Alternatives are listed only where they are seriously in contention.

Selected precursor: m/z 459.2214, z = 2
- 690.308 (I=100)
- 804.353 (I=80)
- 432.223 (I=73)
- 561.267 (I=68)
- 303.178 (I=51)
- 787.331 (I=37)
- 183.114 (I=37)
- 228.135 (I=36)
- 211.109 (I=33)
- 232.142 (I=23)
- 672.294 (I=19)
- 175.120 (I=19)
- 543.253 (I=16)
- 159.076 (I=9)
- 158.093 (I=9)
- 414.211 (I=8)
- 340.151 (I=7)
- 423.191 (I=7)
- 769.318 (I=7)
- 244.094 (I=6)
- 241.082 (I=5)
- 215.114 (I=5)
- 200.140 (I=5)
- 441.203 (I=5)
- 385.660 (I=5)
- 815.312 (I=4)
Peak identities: y1 (175.120), y2 (232.142), y3 (303.178), y4 (432.223), y5 (561.267), y6 (690.308), y7 (804.353), b2 (228.135), y1-17 (158.093), y2-17 (215.114), y4-18 (414.211), y5-18 (543.253), y6-18 (672.294), y7-17 (787.331), b2-17 (211.109), b3-17 (340.151), a2 (200.140), internal NE (244.094)
Putative peptide: LNEEEAGR (high, 99%)
Modified residues: none
Calculated mass: 916.4250 Da
Error: +3.5 ppm
Intensity explained: 88%
Order taken from the database: none

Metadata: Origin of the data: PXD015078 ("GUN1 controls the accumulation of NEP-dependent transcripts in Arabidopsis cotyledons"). The sample was sourced from Arabidopsis thaliana. Recorded for this sample: strain: Col-0; genotype: wild type; material: seedlings (cotyledons); treatment: lincomycin; time: 6 days after sowing; extract: soluble protein fraction. The protease here was trypsin. Instrument = Q Exactive.